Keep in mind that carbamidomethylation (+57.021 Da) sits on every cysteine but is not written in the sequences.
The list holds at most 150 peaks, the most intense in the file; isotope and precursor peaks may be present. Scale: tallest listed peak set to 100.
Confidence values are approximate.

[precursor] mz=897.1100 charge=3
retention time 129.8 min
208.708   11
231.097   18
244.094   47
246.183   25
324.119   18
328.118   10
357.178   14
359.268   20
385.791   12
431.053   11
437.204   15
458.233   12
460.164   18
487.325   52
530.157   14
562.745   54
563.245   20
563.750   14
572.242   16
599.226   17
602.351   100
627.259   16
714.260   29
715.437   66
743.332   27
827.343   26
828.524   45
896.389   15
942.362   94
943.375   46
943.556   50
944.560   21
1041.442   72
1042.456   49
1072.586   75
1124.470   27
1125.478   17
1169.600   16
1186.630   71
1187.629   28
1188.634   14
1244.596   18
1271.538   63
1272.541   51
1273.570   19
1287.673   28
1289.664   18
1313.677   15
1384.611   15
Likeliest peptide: QEDKDDLDVTELTNEDLLDQLVK picked at isotope +1
Probability correct: 85%
Alternative assignments: -
Modified residues: none
Explained intensity: 70%
Protein match: Lamina-associated polypeptide 2, isoform alpha (TMPO, P42166)
Protein positions: 104-126
Protein's organism: Homo sapiens
Neutral mass: 2688.308 Da (M+1 peak)
Residues the ladder does not order: Q1-L12, V22-K23
Identified fragments: 231.097 is int. TE, 244.094 is int. NE, 246.183 is y2, 357.178 is int. LDQ, 359.268 is y3, 487.325 is y4, 599.226 is b5-NH3, 602.351 is y5, 714.260 is b6-NH3, 715.437 is y6, 743.332 is b13-NH3++, 827.343 is b7-NH3, 828.524 is y7, 942.362 is b8-NH3, 943.556 is y8, 944.560 is y8 isotope, 1041.442 is b9-NH3, 1072.586 is y9, 1169.600 is y10-NH3, 1186.630 is y10, 1187.629 is y10 isotope, 1188.634 is y10 2nd isotope, 1271.538 is b11-NH3, 1272.541 is b11-NH3 isotope, 1287.673 is y11, 1384.611 is b12-NH3

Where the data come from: Origin (species): Homo sapiens. Experimental condition: material: erythroid cells differentiated from umbilical cord blood; fraction: SCX fraction 2; method: label-free, Q Exactive. The proteins were cleaved with trypsin. Fragmentation type: HCD.